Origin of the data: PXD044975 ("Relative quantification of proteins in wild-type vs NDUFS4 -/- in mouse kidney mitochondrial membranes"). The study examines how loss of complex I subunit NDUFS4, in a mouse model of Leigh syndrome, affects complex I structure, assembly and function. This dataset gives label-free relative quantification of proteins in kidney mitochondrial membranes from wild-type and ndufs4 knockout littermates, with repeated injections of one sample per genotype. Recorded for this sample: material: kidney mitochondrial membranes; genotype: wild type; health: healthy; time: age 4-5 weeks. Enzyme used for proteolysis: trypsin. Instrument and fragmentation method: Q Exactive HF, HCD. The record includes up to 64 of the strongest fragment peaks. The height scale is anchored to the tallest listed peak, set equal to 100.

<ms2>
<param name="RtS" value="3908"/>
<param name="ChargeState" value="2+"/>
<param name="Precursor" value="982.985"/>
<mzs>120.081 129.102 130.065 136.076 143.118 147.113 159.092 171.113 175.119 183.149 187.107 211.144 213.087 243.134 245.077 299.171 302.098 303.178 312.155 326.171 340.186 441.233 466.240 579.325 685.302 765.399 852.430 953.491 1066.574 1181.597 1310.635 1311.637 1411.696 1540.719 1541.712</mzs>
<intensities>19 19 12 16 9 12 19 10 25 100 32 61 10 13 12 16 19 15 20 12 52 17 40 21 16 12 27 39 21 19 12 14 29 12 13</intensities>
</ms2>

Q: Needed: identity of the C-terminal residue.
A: The residue is arginine (R).

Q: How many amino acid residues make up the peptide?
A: Peptide length = 16 residues.

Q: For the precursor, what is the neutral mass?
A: The m/z less the proton mass (1.00728), all multiplied by 2, is 1963.955 Da.

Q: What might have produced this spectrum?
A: DVPLETEDLTSWLYQR (99%)

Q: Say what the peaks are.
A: {"183.149": "int(PL-CO)", "211.144": "int(PL)", "340.186": "int(PLE)", "466.240": "y3", "953.491": "y7", "187.107": "a2", "1411.696": "y11", "852.430": "y6", "175.119": "y1", "579.325": "y4", "1066.574": "y8", "312.155": "b3", "1181.597": "y9", "159.092": "imm W", "441.233": "int(PLET)", "685.302": "int(PLETED)", "136.076": "imm Y", "303.178": "y2", "1311.637": "y10 M+1", "1541.712": "y12 M+1", "243.134": "int(LE)", "1540.719": "y12", "1310.635": "y10", "245.077": "int(ED)", "765.399": "y5"}

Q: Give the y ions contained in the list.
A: y1, y2, y3, y4, y5, y6, y7, y8, y9, y10, y11 and y12.